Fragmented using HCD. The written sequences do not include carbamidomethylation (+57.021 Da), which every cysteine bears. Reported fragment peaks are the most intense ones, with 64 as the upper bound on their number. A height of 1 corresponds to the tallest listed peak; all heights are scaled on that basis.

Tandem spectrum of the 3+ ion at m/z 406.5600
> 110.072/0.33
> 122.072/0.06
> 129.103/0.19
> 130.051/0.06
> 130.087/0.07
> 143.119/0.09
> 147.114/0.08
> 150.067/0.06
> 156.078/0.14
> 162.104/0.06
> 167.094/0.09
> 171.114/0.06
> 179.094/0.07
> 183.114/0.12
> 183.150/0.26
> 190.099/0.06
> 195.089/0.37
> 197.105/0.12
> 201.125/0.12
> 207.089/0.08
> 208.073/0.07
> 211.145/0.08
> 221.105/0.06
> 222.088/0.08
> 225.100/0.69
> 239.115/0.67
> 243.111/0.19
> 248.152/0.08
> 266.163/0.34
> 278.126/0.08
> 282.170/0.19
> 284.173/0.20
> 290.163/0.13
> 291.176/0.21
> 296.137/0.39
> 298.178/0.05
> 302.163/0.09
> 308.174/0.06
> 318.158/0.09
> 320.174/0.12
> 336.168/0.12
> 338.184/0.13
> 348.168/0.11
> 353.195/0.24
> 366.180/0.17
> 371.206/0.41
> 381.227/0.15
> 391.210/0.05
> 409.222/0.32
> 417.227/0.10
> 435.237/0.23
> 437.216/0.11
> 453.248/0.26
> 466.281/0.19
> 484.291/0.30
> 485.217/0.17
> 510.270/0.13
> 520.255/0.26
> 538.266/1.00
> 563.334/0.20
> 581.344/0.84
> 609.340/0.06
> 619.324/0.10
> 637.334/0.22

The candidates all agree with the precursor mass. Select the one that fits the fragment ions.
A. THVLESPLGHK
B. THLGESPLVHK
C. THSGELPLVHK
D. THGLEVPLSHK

Answer: D, THGLEVPLSHK. Ion matches (b and y): 4 for A, 5 for B, 3 for C and 11 for D.

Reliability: near certain, 99%
Peaks accounted for:
538.266 b5
581.344 y5
225.100 internal-SH
239.115 b2
371.206 y3
296.137 b3
195.089 internal-HG
266.163 y2-18
110.072 imm H
409.222 b4
484.291 y4
183.150 internal-PL-28
520.255 b5-18
353.195 y3-18
435.237 internal-PLSH
637.334 b6
291.176 y5^2
563.334 y5-18
284.173 y2
282.170 y5-18^2
466.281 y4-18
129.103 y1-18
381.227 a4
338.184 internal-LSH
510.270 a5
197.105 internal-SH-28
320.174 internal-LSH-18
201.125 internal-LS
183.114 internal-LS-18
437.216 internal-HGLE
619.324 b6-18
143.119 internal-GL-28
167.094 internal-HG-28
147.114 y1
211.145 internal-PL
278.126 b3-18
207.089 internal-SH-18
130.087 y1-17
308.174 internal-HGL
171.114 internal-GL
221.105 b2-18
609.340 precursor^2
391.210 b4-18
298.178 internal-PLS